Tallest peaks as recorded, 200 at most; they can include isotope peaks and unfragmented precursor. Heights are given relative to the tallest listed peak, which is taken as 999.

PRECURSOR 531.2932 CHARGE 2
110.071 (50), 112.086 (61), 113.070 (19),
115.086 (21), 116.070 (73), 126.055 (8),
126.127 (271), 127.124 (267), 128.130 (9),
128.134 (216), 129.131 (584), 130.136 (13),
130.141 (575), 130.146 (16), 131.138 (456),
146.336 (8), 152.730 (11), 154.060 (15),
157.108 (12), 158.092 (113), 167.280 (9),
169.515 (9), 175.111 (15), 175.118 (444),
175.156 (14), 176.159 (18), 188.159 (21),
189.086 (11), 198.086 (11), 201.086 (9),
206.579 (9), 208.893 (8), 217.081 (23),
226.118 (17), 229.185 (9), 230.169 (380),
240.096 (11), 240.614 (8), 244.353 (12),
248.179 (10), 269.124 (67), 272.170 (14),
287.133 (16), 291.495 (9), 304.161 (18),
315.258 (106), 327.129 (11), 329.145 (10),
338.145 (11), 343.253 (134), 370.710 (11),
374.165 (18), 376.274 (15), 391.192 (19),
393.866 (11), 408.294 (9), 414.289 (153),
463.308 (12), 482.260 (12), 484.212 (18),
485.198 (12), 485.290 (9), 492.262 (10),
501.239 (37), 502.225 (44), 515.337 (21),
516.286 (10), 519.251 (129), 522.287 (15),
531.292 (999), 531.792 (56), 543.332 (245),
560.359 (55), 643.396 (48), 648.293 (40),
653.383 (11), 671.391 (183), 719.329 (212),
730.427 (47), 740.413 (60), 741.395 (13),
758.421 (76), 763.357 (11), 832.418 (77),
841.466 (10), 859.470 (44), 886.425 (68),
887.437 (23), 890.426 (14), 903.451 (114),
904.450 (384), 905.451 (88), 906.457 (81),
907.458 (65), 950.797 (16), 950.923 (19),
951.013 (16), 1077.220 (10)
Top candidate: [+229.1629]-IAEQSER
Posterior probability: 99%
PTMs: a TMT 6/10/11-plex tag on the N-terminus
Formula: C41[13C]4H77N12[15N]O16
Monoisotopic mass: 1060.5716 Da
Mass error: +0.3 ppm
Bonds covered: 6 of 6
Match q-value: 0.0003
Protein: 14-3-3-like protein (erb14, Q7X7A7)
Neutral mass: 1060.572 Da
Stretches of unproven order: none
Peak assignments:
* 112.086 = imm R-NH3
* 126.127 = reporter ion
* 127.124 = reporter ion
* 128.130 = reporter ion
* 128.134 = reporter ion
* 129.131 = reporter ion
* 130.136 = reporter ion
* 130.141 = reporter ion
* 130.146 = reporter ion
* 131.138 = reporter ion
* 157.108 = y1-H2O+
* 158.092 = y1-NH3+
* 175.118 = y1+
* 189.086 = int(SE-CO)
* 201.086 = int(AE)
* 217.081 = int(SE)
* 230.169 = intact tag
* 287.133 = y2-NH3+
* 304.161 = y2+
* 315.258 = a1+
* 329.145 = int(AEQ)
* 343.253 = b1+
* 374.165 = y3-NH3+
* 391.192 = y3+
* 414.289 = b2+
* 501.239 = y4-H2O+
* 502.225 = y4-NH3+
* 515.337 = a3+
* 519.251 = y4+
* 522.287 = parent-H2O++
* 531.292 = parent++
* 531.792 = parent++ isotope
* 543.332 = b3+
* 643.396 = a4+
* 648.293 = y5+
* 653.383 = b4-H2O+
* 671.391 = b4+
* 719.329 = y6+
* 730.427 = a5+
* 740.413 = b5-H2O+
* 741.395 = b5-NH3+
* 758.421 = b5+

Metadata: Source organism: Chlamydomonas reinhardtii. Cleavage enzyme: trypsin. The peptide ions were fragmented by HCD.